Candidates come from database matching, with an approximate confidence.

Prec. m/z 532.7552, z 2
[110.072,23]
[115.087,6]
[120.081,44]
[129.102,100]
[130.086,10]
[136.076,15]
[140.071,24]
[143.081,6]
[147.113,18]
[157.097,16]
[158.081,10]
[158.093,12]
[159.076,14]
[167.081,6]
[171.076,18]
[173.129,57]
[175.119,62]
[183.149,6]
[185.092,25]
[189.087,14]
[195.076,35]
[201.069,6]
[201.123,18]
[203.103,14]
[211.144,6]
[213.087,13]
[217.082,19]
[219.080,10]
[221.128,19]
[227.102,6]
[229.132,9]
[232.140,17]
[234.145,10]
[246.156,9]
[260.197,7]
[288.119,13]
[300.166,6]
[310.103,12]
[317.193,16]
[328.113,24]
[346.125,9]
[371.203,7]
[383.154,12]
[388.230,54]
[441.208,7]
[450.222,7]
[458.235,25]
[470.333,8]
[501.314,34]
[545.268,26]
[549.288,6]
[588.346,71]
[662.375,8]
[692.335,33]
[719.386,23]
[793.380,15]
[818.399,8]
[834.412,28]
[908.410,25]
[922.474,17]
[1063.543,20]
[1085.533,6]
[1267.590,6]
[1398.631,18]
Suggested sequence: ETDMSIAAAR
Confidence: 0.99
Other contenders: -
Mods: none
Elemental formula: C42H73N13O17S
Intensity explained: 32%
Bonds covered: 8 of 9
Neutral mass: 1063.496 Da
Residues whose order the peaks leave open: E1-T2
Ion assignments: 158.093 y_1-NH3+; 175.119 y_1+; 203.103 a_2+; 213.087 b_2-H2O+; 229.132 y_2-NH3+; 246.156 y_2+; 300.166 y_3-NH3+; 317.193 y_3+; 328.113 b_3-H2O+; 346.125 b_3+; 371.203 y_4-NH3+; 388.230 y_4+; 501.314 y_5+; 588.346 y_6+; 719.386 y_7+; 834.412 y_8+

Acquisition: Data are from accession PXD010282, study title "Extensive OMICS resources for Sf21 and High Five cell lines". The study covers Spodoptera frugiperda and Trichoplusia ni. Conditions of this sample: strain: Sf21; material: cells; extract: tryptic peptides, high pH reversed-phase prefractionated; method: MaxQuant Andromeda peak list, HCD FTMS. Peptides were produced with trypsin as the protease. Fragment m/z values are singly charged equivalents where a charge could be assigned, and as recorded otherwise.